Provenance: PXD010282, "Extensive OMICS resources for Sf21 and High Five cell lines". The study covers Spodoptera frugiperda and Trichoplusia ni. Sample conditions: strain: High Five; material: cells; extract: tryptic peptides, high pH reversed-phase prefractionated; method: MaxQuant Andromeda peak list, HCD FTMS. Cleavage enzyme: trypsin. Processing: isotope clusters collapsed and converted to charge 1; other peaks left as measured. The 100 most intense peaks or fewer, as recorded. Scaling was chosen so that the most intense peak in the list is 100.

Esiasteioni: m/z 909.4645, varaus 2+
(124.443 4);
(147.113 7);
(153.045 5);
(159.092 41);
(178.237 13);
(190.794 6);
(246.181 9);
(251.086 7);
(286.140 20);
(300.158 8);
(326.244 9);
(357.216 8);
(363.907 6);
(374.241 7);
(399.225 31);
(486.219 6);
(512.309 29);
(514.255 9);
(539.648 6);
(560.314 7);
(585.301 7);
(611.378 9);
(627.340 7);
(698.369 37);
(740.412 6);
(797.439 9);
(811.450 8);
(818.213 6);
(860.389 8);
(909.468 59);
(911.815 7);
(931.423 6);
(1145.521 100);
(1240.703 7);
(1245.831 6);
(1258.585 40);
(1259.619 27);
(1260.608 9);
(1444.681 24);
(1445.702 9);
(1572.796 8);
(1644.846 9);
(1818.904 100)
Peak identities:
147.11 → y1
246.18 → y2
374.24 → y3
560.31 → y4
514.26 → b4
860.39 → b7
1145.52 → b10
1258.59 → b11
1444.68 → b12
357.22 → y3-NH3
286.14 → internal GLD
399.23 → internal GLDL
159.09 → immonium W
Candidate: RDELC[+57.0215]SVGLDLWQVK
Chance of being right: 0.99
Elemental formula: C79H128N22O25S
Theoretical neutral mass: 1816.9142 Da
Matched intensity: 42%
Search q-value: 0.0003
Protein's organism: Trichoplusia ni
Precursor neutral mass: 1816.914 Da
Residues whose order the peaks leave open: R1-L4, C5-V7, G8-D10